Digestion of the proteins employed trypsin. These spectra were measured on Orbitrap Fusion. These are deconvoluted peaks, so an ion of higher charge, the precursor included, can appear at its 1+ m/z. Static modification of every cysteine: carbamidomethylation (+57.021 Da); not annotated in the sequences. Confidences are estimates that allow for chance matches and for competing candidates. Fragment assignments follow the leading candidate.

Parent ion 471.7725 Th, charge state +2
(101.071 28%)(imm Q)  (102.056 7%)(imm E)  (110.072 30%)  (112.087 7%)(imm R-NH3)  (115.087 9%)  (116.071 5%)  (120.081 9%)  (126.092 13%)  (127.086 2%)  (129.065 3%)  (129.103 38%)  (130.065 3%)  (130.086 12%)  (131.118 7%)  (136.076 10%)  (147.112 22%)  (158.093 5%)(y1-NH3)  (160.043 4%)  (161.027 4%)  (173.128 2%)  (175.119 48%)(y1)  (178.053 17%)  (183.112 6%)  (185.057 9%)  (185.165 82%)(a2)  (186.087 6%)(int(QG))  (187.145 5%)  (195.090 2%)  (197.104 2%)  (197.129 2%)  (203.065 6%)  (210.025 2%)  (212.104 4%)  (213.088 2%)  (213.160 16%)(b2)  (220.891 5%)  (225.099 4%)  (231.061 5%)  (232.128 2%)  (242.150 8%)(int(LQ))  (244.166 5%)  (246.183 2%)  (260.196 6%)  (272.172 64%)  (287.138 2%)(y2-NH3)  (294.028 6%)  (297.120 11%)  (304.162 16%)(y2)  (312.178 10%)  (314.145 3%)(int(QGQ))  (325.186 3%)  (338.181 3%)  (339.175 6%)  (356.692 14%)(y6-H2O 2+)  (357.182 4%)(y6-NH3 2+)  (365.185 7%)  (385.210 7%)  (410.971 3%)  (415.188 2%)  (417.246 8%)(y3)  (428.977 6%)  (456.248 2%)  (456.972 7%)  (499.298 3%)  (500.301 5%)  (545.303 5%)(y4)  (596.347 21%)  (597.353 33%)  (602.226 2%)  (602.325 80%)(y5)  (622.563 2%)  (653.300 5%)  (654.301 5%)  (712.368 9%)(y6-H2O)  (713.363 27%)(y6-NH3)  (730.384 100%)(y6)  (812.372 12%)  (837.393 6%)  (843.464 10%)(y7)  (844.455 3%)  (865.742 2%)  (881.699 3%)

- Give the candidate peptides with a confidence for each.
  * VLQGQIER: almost certain

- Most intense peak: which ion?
  The signal at m/z 730.384 is annotated y6: the last 6 residues (QGQIER), charge 1+.

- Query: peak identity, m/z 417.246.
  m/z: 417.246 | Ion: y3 | Description: the last 3 residues (IER), charge 1+

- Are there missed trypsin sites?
  Count: 0.

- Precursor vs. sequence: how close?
  The expected m/z is 471.7720, making the error +1.1 ppm.